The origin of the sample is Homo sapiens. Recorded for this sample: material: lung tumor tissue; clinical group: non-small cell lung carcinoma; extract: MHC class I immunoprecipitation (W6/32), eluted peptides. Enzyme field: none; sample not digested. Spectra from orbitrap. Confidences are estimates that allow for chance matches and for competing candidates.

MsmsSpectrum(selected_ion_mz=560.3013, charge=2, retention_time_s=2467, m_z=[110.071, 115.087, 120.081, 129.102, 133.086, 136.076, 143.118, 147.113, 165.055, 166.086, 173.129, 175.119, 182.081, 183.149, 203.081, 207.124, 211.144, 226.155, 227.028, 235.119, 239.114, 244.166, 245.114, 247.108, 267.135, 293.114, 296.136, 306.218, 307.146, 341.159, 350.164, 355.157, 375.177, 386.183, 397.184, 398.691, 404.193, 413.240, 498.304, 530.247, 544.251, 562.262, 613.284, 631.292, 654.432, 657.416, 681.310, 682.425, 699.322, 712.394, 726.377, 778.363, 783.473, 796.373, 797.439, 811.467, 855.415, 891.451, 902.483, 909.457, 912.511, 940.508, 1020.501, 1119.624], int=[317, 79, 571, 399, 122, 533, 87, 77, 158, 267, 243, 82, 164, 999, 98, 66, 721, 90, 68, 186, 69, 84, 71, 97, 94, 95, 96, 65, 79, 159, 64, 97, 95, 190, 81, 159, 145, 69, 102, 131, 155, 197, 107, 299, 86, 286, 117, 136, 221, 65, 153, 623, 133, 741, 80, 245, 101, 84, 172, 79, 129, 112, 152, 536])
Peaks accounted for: immonium H 110.07 | immonium F 120.08 | y1 166.09 | a2 183.15 | int. PH-CO 207.12 | b2 211.14 | int. PH 235.12 | int. TH 239.11 | y2 267.14 | int. HGT 296.14 | b3-H2O 306.22 | y6-H2O 2+ 341.16 | y6 2+ 350.16 | y3-H2O 386.18 | int. GTHT 397.18 | y7 2+ 398.69 | y3 404.19 | int. PHGTH 530.25 | y5-H2O 544.25 | y5 562.26 | int. PHGTHT 631.29 | y6-H2O 681.31 | y6 699.32 | y7-H2O 778.36 | y7 796.37 | y8-H2O 891.45 | y8 909.46
Plausible peptides:
1. IPLPHGTHTF - 0.99
Calculated mass: 1118.5873 Da; Intensity explained: 56%; Bond coverage: 7 of 9; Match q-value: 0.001; From protein: E3 ubiquitin-protein ligase pellino homolog 1 (PELI1, Q96FA3); Neutral mass: 1118.588 Da; Residues whose order the peaks leave open: I1-P2, G6-T7